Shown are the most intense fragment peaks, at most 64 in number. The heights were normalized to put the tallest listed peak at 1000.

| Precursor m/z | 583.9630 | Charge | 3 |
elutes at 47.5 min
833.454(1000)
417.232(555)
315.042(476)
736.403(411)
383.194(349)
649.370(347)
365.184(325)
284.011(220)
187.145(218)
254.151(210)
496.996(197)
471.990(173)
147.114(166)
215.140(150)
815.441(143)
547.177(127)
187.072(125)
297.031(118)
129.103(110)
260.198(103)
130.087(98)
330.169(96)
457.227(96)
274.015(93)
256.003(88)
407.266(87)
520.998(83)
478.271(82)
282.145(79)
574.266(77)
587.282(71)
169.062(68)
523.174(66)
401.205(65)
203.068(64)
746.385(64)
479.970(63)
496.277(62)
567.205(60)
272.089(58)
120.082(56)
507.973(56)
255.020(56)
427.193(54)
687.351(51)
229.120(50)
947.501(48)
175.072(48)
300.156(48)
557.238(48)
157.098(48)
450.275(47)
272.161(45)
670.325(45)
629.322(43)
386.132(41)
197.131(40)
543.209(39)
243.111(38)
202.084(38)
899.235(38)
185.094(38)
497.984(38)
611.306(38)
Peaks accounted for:
147.11  y1+
260.20  y2+
407.27  y3+
649.37  y6+
736.40  y7+
833.45  y8+
417.23  y8++
947.50  y9+
187.07  b2+
300.16  b3+
401.21  b4+
629.32  b6+
129.10  y1-H2O+
130.09  y1-NH3+
815.44  y8-H2O+
169.06  b2-H2O+
282.15  b3-H2O+
383.19  b4-H2O+
496.28  b5-H2O+
611.31  b6-H2O+
272.16  a3+
157.10  int(PS-CO)
175.07  int(SS)
185.09  int(PS)
187.15  int(IT-CO)
197.13  int(IT-H2O)
202.08  int(SN)
203.07  int(N[Deamidated]S)
215.14  int(IT)
229.12  int(LN[Deamidated])
243.11  int(GNA)
330.17  int(TLN[Deamidated])
427.19  int(PSGNA)
574.27  int(PSGNAF)
120.08  imm. F
Top hit: EGITLN[Deamidated]SSNPSGNAFLK
How sure: 98%
PTMs: deamidation on N6; Precursor error: +5.2 ppm; From protein: Glutamyl aminopeptidase (ENPEP, Q07075); Position in protein: 602-618; Residues whose order the peaks leave open: E1-G2, L5-N6, G12-A14

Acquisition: Source organism: Homo sapiens. The protease used was trypsin. Fragmentation used: HCD.